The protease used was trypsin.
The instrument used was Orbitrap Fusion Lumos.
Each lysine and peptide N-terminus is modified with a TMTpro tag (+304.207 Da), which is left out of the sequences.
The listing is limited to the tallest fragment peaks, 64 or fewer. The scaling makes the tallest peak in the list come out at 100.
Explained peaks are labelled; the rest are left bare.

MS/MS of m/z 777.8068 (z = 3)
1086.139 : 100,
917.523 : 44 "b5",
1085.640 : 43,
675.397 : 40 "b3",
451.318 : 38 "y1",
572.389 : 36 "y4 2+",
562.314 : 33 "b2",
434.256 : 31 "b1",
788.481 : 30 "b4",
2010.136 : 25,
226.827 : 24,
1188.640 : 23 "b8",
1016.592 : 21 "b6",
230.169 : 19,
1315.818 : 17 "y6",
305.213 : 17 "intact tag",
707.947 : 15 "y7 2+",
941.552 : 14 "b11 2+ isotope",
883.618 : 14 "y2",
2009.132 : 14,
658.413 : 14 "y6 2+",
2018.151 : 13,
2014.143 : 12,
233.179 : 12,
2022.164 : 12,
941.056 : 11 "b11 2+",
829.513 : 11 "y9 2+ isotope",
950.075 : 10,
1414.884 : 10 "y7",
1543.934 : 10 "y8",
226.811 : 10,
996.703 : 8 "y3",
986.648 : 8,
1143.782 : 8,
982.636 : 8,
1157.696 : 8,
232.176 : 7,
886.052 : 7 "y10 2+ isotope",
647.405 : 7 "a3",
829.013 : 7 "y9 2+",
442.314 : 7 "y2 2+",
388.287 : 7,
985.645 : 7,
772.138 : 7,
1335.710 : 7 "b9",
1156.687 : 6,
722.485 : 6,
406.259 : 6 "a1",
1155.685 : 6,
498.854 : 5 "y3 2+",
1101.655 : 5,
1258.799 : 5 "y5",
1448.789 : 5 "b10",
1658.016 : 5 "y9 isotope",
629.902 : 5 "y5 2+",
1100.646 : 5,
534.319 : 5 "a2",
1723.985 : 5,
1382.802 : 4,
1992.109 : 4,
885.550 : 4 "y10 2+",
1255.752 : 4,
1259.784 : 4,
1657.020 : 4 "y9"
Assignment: EQLLEVGDFLKK
Match confidence: secure
Next best: none
Molecular formula: C89[13C]21H182N18[15N]6O29
Precursor error: -1.9 ppm
Explained intensity: 56%
Backbone bonds with an ion: 11 of 11
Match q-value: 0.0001
Observed mass: 2330.399 Da
Residues whose order the peaks leave open: none